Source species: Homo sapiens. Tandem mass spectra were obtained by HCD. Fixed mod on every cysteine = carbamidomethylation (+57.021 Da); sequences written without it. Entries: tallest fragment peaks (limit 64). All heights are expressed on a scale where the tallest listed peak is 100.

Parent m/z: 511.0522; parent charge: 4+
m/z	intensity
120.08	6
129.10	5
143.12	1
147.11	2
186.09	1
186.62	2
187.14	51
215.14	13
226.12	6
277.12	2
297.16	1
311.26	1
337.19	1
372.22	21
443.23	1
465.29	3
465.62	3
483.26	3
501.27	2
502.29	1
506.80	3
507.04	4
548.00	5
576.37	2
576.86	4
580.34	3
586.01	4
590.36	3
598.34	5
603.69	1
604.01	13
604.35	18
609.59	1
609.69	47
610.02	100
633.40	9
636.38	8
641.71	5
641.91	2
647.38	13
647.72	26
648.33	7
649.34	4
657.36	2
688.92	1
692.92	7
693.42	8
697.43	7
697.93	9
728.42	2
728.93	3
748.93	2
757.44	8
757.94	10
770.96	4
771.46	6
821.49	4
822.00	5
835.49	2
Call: TLANKEILRLIQFEPQK (99%)
PTMs: none | Monoisotopic mass: 2040.1732 Da | Error: +3.2 ppm | Taxon: Homo sapiens | Residues the ladder does not order: L8-L10, P15-Q16
Peaks accounted for:
120.08	6	F immonium
129.10	5	y1-H2O
143.12	1	?
147.11	2	y1
186.09	1	AN internal
186.62	2	y3^2+
187.14	51	a2
215.14	13	b2
226.12	6	PQ internal
277.12	2	FE internal
297.16	1	?
311.26	1	?
337.19	1	?
372.22	21	y3
443.23	1	ANKE internal
465.29	3	b12^3+
465.62	3	b12^3+ M+1
483.26	3	y4-H2O
501.27	2	y4
502.29	1	?
506.80	3	precursor-NH3^4+
507.04	4	?
548.00	5	y13^3+
576.37	2	?
576.86	4	b10^2+
580.34	3	?
586.01	4	y14^3+
590.36	3	?
598.34	5	?
603.69	1	?
604.01	13	?
604.35	18	?
609.59	1	?
609.69	47	y15^3+
610.02	100	y15^3+ M+1
633.40	9	b11^2+
636.38	8	y10^2+
641.71	5	?
641.91	2	?
647.38	13	y16^3+
647.72	26	y16^3+ M+1
648.33	7	?
649.34	4	?
657.36	2	b6
688.92	1	b12-NH3^2+
692.92	7	y11^2+
693.42	8	y11^2+ M+1
697.43	7	b12^2+
697.93	9	b12^2+ M+1
728.42	2	?
728.93	3	?
748.93	2	y12-NH3^2+
757.44	8	y12^2+
757.94	10	y12^2+ M+1
770.96	4	b13^2+
771.46	6	b13^2+ M+1
821.49	4	y13^2+
822.00	5	y13^2+ M+1
835.49	2	b14^2+